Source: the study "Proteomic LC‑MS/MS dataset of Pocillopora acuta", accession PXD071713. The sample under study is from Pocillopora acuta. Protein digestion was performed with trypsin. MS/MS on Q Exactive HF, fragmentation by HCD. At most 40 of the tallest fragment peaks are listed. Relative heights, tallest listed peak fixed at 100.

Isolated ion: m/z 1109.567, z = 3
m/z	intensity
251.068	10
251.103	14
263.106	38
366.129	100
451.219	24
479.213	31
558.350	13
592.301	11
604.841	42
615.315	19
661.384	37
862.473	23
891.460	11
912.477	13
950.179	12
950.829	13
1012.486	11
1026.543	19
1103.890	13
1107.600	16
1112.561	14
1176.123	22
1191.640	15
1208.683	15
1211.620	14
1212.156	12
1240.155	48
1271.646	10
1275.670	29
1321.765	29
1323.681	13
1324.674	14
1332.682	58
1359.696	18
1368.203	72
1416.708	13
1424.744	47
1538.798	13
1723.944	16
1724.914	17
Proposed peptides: {"SYDILANAGAHYVIDSISDLPPVIEDINRR": "strong"}
Backbone bonds with an ion: 14 of 29
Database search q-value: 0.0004
Ion assignments: b2 at 251.10 | b3 at 366.13 | a4 at 451.22 | b4 at 479.21 | y4 at 558.35 | b5 at 592.30 | y10^2 at 604.84 | y11^2 at 661.38 | y15^2 at 862.47 | p-NH3^3 at 1103.89 | y19^2 at 1107.60 | y20^2 at 1176.12 | y10-NH3 at 1191.64 | y10 at 1208.68 | y21^2 at 1211.62 | y22^2 at 1240.16 | y23^2 at 1275.67 | y11 at 1321.77 | y24-H2O^2 at 1323.68 | y24^2 at 1332.68 | y25-NH3^2 at 1359.70 | y25^2 at 1368.20 | y26^2 at 1424.74 | y28^2 at 1538.80 | y15 at 1723.94